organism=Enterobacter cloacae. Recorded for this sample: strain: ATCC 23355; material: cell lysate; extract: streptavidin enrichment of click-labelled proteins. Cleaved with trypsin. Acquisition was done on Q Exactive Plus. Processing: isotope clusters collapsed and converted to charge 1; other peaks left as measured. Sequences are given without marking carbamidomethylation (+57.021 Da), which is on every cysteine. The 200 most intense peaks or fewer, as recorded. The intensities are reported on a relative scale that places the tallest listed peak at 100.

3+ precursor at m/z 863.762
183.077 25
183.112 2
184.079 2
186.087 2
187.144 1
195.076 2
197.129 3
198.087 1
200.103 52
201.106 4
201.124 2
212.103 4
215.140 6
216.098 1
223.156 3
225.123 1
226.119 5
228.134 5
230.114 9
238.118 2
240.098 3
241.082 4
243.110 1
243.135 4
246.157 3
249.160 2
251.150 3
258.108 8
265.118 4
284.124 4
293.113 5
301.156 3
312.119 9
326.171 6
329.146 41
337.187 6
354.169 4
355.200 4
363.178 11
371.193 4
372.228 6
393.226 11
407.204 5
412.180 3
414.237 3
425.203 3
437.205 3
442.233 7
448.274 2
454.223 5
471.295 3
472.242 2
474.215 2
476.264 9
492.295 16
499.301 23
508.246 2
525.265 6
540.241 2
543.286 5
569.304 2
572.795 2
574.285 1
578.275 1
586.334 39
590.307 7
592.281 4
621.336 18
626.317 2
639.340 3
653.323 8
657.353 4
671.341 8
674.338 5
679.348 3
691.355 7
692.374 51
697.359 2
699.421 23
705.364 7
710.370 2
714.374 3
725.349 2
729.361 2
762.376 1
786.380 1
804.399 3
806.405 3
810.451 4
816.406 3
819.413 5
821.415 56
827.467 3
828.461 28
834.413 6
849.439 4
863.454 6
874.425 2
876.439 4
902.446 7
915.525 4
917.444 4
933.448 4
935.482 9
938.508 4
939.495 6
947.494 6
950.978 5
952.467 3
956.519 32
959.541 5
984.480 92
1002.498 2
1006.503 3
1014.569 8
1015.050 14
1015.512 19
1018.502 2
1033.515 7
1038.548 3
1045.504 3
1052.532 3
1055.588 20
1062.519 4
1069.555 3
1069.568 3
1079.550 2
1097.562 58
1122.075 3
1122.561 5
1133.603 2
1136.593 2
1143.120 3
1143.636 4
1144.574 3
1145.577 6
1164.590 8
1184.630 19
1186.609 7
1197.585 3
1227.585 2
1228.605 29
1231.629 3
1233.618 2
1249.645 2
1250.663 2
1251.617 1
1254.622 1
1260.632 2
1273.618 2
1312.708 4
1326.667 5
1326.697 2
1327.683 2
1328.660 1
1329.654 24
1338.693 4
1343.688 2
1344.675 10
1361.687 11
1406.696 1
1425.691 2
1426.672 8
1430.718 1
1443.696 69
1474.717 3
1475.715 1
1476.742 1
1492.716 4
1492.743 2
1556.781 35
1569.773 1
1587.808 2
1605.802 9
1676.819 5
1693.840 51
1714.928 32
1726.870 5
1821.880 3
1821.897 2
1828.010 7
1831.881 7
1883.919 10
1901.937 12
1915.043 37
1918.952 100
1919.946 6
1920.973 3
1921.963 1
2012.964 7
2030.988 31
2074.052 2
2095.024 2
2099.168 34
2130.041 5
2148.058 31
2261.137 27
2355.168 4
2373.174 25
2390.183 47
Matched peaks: b2-NH3 = 183.077 | b2-NH3 isotope = 184.079 | internal LT-CO = 187.144 | internal LT-H2O = 197.129 | internal NT-H2O = 198.087 | b2 = 200.103 | b2 isotope = 201.106 | internal TQ-H2O = 212.103 | internal LT = 215.140 | internal NT = 216.098 | internal HI-CO = 223.156 | internal EL-H2O = 225.123 | internal QP = 226.119 | internal IN = 228.134 | internal TQ = 230.114 | internal QE-H2O = 240.098 | internal EL = 243.135 | y2 = 246.157 | internal HI = 251.150 | internal QE = 258.108 | internal YE-CO = 265.118 | internal YE = 293.113 | b3-NH3 = 312.119 | b3 = 329.146 | internal PQH = 363.178 | internal QEL = 371.193 | y3 = 393.226 | a4 = 414.237 | b4-NH3 = 425.203 | b4 = 442.233 | internal QELT = 472.242 | internal PQHI = 476.264 | y4 = 492.295 | b5-H2O = 525.265 | internal PQHIN = 590.307 | y5 = 621.336 | b6-H2O = 653.323 | b6 = 671.341 | internal PQHINT = 691.355 | y6 = 692.374 | y7 = 821.415 | y15-H2O^2+ = 902.446 | y16-H2O^2+ = 950.978 | y8 = 984.480 | b9 = 1033.515 | y9-H2O = 1079.550 | y9 = 1097.562 | y19-H2O^2+ = 1122.075 | y19-NH3^2+ = 1122.561 | y10 = 1228.605 | b11 = 1260.632 | y11 = 1329.654 | b12 = 1361.687 | y12-H2O = 1425.691 | y12-NH3 = 1426.672 | y12 = 1443.696 | b13-H2O = 1474.717 | b13-H2O isotope = 1475.715 | b13 = 1492.716 | y13 = 1556.781 | b14-H2O = 1587.808 | b14 = 1605.802 | y14-NH3 = 1676.819 | y14 = 1693.840 | y15 = 1821.897 | y16-NH3 = 1901.937 | y16 = 1918.952 | y16 isotope = 1919.946 | y18-H2O = 2130.041 | y18 = 2148.058 | y19 = 2261.137 | y20-NH3 = 2373.174 | y20 = 2390.183
Peptide: AQELTQPQHINTMLYEAEVFAR [almost certain]
Matched intensity: 60%
Backbone bonds with an ion: 18 of 21
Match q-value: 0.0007
Measured neutral mass: 2588.264 Da